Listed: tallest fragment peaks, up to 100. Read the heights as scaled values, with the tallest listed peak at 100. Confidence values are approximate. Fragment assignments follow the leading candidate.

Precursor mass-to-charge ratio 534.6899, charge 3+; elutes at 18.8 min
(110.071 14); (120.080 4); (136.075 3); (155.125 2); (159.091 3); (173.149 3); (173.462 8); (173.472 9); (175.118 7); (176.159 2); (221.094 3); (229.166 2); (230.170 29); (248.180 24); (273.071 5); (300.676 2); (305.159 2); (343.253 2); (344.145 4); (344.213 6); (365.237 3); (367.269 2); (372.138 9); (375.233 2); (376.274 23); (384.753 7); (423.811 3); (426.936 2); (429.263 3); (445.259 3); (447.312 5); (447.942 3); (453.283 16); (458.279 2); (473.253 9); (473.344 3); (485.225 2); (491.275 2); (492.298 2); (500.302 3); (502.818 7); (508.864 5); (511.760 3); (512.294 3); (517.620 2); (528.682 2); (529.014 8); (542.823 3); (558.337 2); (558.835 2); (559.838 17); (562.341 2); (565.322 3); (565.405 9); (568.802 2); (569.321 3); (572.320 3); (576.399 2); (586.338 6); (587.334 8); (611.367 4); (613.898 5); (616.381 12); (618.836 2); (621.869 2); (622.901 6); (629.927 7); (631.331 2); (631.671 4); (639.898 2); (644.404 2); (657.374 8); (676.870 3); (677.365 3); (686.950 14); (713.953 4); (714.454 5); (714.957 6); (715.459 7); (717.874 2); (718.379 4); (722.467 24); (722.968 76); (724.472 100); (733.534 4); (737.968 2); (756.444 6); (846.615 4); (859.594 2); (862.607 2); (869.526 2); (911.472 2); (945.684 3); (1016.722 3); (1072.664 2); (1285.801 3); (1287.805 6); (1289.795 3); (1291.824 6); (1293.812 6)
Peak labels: cleaved tag (230.170), b1 (344.213), y2++ (367.269), y1 (376.274), y3++ (423.811), a2 (445.259), b2 (473.253), y4++ (473.344), y5++ (508.864), p-H2O+++ (528.682), p-NH3+++ (529.014), y6++ (565.405), b3 (586.338), b7++ (613.898), y7++ (629.927), b4 (657.374), y2 (733.534), b5 (756.444), y3 (846.615), b6 (869.526), y4 (945.684), y5 (1016.722)
ID: (+229.16)-NEIAVLK(+229.16)K(+229.16) (confidence 0.99)
Bond coverage: 7 of 7 | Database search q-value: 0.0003

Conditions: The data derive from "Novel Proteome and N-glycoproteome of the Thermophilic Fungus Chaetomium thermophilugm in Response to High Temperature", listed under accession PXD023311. The sample was obtained from Thermochaetoides thermophila. Sample conditions: strain: CGMCC 3.17990; material: mycelium; medium: CCM medium; time: 3 days growth; temperature: 30, 50 and 55 °C mixed in one TMT set; fraction: 17. The protein sample was treated with trypsin for digestion. MS/MS on Q Exactive Plus, fragmentation by HCD.